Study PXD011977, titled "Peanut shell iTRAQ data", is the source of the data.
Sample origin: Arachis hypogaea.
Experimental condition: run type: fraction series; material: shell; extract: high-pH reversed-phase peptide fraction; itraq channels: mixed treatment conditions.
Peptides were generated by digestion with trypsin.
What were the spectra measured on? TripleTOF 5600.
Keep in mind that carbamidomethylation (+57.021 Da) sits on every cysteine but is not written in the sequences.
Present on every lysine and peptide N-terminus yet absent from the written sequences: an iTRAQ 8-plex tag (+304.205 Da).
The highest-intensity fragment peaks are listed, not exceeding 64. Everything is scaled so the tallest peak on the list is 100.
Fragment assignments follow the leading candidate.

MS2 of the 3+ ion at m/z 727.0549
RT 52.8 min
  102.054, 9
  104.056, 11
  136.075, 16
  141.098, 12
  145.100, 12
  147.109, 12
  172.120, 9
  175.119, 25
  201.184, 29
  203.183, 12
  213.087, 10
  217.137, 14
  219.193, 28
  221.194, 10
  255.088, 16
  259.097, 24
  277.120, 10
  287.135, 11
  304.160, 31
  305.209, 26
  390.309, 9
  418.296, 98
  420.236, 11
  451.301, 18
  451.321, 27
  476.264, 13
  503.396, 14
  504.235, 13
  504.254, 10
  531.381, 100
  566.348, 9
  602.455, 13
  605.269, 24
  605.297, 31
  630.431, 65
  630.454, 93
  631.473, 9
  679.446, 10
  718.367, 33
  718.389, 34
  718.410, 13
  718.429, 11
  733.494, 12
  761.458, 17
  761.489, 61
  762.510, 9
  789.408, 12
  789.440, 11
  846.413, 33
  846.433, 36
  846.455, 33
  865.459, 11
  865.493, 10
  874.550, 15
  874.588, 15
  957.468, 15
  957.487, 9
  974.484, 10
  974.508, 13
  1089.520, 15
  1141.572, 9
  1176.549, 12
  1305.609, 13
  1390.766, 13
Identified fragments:
b2: 531.381
b1: 418.296
b3: 630.454
b4: 761.489
y8: 846.433
y6: 718.367
y2: 304.160
y5: 605.297
y1: 175.119
y9-NH3: 957.468
y10: 1089.520
b5: 874.588
a2: 503.396
b10: 1390.766
a3: 602.455
y4: 504.235
y12: 1305.609
a4: 733.494
y11: 1176.549
y7: 789.408
y2-NH3: 287.135
y9: 974.484
a1: 390.309
imm E: 102.054
First choice: LLVMIESDQGALTAEER
ID confidence: 99%
Next best: none
PTMs: only the fixed ones
Theoretical neutral mass: 2178.1509 Da
Precursor mass error: -3.7 ppm
Intensity explained: 51%
From protein: Splicing factor 3B subunit (Ahy_A09g041801, A0A445BDU9)
Taxon: Arachis hypogaea
Measured neutral mass: 2178.143 Da
Stretches of unproven order: A14-E15